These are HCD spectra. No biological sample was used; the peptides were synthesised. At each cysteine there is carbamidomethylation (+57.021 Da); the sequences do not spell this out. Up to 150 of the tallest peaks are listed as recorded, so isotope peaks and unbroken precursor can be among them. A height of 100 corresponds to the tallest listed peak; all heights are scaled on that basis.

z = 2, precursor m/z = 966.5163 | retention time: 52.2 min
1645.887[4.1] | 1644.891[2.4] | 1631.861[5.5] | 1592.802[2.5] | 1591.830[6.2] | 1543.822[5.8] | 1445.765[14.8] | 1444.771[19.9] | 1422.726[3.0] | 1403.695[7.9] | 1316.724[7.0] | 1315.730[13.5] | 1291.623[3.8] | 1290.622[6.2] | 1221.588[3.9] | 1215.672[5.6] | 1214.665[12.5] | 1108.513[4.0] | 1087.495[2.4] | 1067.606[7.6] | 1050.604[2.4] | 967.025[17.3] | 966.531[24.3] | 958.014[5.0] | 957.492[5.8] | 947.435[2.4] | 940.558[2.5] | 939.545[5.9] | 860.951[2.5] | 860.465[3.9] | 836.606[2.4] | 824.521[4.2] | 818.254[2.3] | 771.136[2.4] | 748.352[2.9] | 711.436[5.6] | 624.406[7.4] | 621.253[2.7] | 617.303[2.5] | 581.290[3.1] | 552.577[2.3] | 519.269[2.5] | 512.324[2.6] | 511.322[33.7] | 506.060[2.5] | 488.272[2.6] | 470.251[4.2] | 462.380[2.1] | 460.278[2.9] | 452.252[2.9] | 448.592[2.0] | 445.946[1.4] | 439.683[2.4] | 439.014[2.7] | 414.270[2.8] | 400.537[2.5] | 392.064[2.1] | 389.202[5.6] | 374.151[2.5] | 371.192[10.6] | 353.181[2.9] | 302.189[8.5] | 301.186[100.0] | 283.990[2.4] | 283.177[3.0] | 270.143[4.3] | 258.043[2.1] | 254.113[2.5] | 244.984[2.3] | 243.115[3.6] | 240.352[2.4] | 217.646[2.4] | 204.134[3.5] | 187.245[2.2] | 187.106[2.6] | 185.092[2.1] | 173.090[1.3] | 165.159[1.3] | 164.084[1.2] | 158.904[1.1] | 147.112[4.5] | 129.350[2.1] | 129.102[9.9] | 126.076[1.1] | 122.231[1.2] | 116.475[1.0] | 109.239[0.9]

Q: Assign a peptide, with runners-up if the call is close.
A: VSTTVETFQDLSLPIPGK
Match probability: 0.99

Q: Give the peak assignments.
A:
129.102 y1-18
147.112 y1
187.106 b2
204.134 y2
270.143 b3-18
283.177 y3-18
301.186 y3
302.189 y3+i
371.192 b4-18
389.202 b4
414.270 y4
460.278 a5
488.272 b5
511.322 y5
512.324 y5+i
617.303 b6
624.406 y6
711.436 y7
824.521 y8
939.545 y9
958.014 precursor-17(2+)
1067.606 y10
1108.513 b10
1214.665 y11
1215.672 y11+i
1221.588 b11
1290.622 b12-18
1291.623 b12-18+i
1315.730 y12
1316.724 y12+i
1403.695 b13-18
1444.771 y13
1445.765 y13+i
1543.822 y14
1631.861 b15
1644.891 y15
1645.887 y15+i

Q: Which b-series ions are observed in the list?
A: b2, b4, b5, b6, b10, b11 and b15.

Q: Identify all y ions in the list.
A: y1, y2, y3, y4, y5, y6, y7, y8, y9, y10, y11, y12, y13, y14 and y15.

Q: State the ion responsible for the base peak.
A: The ion observed at m/z 301.186 is y3. It represents the last 3 residues (PGK), charge 1+.